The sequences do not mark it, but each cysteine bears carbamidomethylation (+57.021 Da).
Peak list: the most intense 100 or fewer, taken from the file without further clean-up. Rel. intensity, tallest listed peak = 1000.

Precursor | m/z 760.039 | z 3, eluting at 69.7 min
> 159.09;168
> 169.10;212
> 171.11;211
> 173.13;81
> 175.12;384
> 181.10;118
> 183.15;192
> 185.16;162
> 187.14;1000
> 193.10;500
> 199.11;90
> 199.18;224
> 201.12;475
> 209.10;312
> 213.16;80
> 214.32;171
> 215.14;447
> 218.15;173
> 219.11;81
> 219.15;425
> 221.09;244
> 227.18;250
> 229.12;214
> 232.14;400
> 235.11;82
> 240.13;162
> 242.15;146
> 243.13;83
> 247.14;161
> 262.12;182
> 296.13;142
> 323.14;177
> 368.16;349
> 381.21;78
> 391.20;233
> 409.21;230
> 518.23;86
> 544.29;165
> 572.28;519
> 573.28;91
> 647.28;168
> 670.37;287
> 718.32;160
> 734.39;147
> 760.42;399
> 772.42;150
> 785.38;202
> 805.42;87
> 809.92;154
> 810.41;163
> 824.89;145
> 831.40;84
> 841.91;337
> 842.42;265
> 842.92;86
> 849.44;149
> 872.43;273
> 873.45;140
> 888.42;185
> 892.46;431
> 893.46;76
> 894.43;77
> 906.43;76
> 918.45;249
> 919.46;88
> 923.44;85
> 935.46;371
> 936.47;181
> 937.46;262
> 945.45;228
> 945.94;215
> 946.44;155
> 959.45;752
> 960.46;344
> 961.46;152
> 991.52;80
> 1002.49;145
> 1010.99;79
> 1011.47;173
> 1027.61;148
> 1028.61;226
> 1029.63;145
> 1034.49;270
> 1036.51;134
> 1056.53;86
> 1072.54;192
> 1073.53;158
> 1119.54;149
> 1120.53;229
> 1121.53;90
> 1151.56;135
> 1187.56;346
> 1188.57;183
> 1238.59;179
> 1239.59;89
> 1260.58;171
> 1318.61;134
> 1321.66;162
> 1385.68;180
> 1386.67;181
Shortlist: {"GYFVEPTVFSDVKDDM[Oxidation]TIAK": 0.90}
Matched intensity: 16% | Source protein: aldehyde dehydrogenase (NAD(+)) (DPMN_103504, A0A9D4HA63) | Position in protein: 398-417 | Taxon: Dreissena polymorpha | Residues whose order the peaks leave open: G1-Y2, P6-V8, D11-V12, K13-I18, A19-K20
Fragment ions:
* 218.15 = y2
* 937.46 = y8
* 1151.56 = y10
* 1238.59 = y11
* 1385.68 = y12
* 841.91 = y15^2+
* 906.43 = y16^2+
* 221.09 = b2
* 368.16 = b3
* 201.12 = y2-17
* 1321.66 = y12-64
* 809.92 = y15-64^2+
* 193.10 = a2
* 1239.59 = y11 isotope

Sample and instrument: Source species: Dreissena polymorpha. The proteins underwent trypsin digestion. Acquisition instrument: Q Exactive.